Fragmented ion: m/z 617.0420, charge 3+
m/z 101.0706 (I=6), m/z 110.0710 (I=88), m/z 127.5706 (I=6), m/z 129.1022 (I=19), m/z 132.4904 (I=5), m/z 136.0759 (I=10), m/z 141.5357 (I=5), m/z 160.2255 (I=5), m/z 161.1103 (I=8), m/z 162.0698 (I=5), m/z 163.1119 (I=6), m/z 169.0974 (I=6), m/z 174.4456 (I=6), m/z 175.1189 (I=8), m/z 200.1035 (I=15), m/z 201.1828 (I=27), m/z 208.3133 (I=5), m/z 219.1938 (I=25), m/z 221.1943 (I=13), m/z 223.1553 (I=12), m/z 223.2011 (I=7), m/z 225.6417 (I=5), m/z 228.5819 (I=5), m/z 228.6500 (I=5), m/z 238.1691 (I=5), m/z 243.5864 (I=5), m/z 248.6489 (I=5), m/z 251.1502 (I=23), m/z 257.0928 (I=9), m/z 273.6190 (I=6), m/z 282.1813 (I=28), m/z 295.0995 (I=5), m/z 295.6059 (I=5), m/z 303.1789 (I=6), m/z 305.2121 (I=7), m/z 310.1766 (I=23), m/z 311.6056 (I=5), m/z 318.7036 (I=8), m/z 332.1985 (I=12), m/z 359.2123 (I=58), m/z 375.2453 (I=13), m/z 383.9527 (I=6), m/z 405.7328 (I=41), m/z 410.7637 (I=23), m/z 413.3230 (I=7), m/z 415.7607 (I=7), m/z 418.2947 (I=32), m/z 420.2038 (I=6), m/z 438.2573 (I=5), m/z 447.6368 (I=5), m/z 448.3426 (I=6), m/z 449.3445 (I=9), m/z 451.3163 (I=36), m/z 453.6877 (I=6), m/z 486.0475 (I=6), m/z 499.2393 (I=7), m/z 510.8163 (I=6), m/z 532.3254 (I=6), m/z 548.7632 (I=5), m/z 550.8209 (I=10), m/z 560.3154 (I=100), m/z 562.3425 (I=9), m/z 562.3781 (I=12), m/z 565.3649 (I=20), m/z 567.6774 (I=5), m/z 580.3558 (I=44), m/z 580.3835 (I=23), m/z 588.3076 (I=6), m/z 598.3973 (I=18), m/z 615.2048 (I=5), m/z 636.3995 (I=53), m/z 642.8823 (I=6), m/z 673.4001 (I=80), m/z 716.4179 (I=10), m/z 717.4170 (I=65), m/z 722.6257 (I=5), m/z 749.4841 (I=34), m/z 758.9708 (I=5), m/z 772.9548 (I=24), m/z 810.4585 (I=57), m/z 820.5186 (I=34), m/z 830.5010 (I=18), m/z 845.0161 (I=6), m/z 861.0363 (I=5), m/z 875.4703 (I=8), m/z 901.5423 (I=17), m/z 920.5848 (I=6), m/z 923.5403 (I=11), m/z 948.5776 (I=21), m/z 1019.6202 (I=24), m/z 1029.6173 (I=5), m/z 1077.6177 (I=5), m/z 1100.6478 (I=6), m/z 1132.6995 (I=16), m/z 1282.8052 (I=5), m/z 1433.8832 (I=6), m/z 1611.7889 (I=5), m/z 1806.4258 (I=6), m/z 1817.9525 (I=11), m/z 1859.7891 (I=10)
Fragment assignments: 451.32 (y1+ +K[iTRAQ8plex]); 580.36 (y2+ +E); 717.42 (y3+ +H); 359.21 (y3++); 830.50 (y4+ +L); 415.76 (y4++); 901.54 (y5+ +A); 1100.65 (y7+ +AQ); 550.82 (y7++); 642.88 (y9++ +AI); 716.42 (y10++ +F); 418.29 (b1+ +[iTRAQ8plex]-I); 565.36 (b2+ +F); 636.40 (b3+ +A); 749.48 (b4+ +I); 820.52 (b5+ +A); 948.58 (b6+ +Q); 1019.62 (b7+ +A); 1132.70 (b8+ +L); 562.34 (y2-H2O+); 920.58 (a6+); 200.10 (internal-AQ); 223.16 (internal-LH-CO); 251.15 (internal-LH); 332.20 (internal-FAI); 101.07 (immonium Q); 110.07 (immonium H); 305.21 (cleaved tag)
Sequence: [iTRAQ8plex]-IFAIAQALHEK[iTRAQ8plex]
Probability: 99%
Chemical formula: C72[13C]14H141N21[15N]2O21 | Calculated mass: 1848.1083 Da | Error: -2.2 ppm | Share of listed intensity explained: 44% | Bonds covered: 10 of 10 | Observed mass: 1848.104 Da | Order taken from the database: none

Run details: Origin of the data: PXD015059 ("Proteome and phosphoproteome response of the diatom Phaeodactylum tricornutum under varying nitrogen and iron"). The sample was taken from Phaeodactylum tricornutum. Acquisition was done on LTQ Orbitrap Velos.